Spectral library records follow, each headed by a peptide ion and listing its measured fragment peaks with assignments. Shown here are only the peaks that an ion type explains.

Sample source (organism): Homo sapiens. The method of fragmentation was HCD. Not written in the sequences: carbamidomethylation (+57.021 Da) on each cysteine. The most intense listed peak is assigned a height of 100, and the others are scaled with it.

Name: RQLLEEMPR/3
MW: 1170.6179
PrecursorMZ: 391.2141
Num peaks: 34
112.088 2 imm. R-NH3
136.590 3 y2++
157.109 5 y1-H2O
158.093 4 y1-NH3
175.119 20 y1
199.629 1 b3++
215.140 3 int(LE-CO)
241.082 4 int(EE-H2O)
242.151 2 int(QL)
243.134 2 int(LE)
255.146 24 y2-NH3
257.172 3 a2
259.093 4 int(EE)
268.141 2 b2-NH3
272.172 46 y2
285.167 44 b2
312.179 5 b5-NH3++
370.257 41 a3
381.226 2 b3-NH3
385.199 2 y3-H2O
386.189 3 y3-NH3
398.252 100 b3
403.213 30 y3
483.341 16 a4
511.336 42 b4
514.246 10 y4-H2O
532.256 50 y4
612.380 5 a5
640.379 18 b5
643.289 26 y5-H2O
661.299 57 y5
741.430 4 a6
769.422 11 b6
774.383 3 y6
Estimated probability: 99%

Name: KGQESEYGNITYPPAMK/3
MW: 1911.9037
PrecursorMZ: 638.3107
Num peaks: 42
129.103 6 y1-H2O
136.076 36 imm. Y
147.113 3 y1
169.097 3 b2-NH3
172.072 5 int(GN)
186.088 8 int(GQ)
215.140 2 int(IT)
237.124 12 int(TY-CO)
261.124 4 y2-NH3
265.119 4 int(TY)
266.150 6 int(PPA)
272.152 5 y5++
278.153 3 y2
314.183 2 b3
335.136 5 int(YGN)
353.684 2 y6++
397.190 7 int(PPAM)
429.214 3 y4-NH3
443.228 4 b4
446.244 14 y4
530.261 3 b5
543.297 100 y5
553.763 5 b10++
595.284 2 b11-H2O++
595.773 7 b11-NH3++
604.285 6 b11++
641.292 4 b6-H2O
659.300 16 b6
706.360 33 y6
804.356 3 b7-H2O
807.408 40 y7
822.363 11 b7
861.371 2 b8-H2O
879.385 14 b8
920.496 4 y8
975.419 3 b9-H2O
976.406 9 b9-NH3
993.429 46 b9
1106.516 8 b10
1189.554 5 b11-H2O
1190.550 5 b11-H2O isotope
1207.556 2 b11
Estimated probability: 99%

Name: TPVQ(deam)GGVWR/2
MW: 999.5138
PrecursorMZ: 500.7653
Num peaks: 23
158.093 4 y1-NH3
159.092 4 imm. W
169.134 27 int(PV-CO)
171.113 36 a2
175.120 18 y1
181.097 3 b2-H2O
197.129 19 int(PV)
199.108 27 b2
201.124 6 int(VQ(deam)-CO)
229.119 3 int(VQ(deam))
280.166 4 b3-H2O
298.177 9 b3
326.171 6 int(PVQ(deam))
344.172 6 y2-NH3
361.199 3 y2
427.221 8 b4
450.242 41 y8++
491.761 8 precursor-H2O++
517.289 8 y4
574.311 60 y5
703.354 100 y6
802.423 56 y7
899.480 8 y8
Estimated probability: 99%

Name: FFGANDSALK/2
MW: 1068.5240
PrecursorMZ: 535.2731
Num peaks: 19
120.081 100 imm. F
129.102 5 y1-H2O
130.086 3 y1-NH3
147.113 6 y1
205.097 2 int(FG)
230.077 2 int(ND)
260.197 5 y2
267.150 23 y5++
295.144 3 b2
331.234 4 y3
352.166 2 b3
358.136 2 int(GAND)
388.147 1 int(ANDS)
418.266 6 y4
533.293 2 y5
647.336 3 y6
718.373 3 y7
775.396 16 y8
922.464 3 y9
Estimated probability: 99%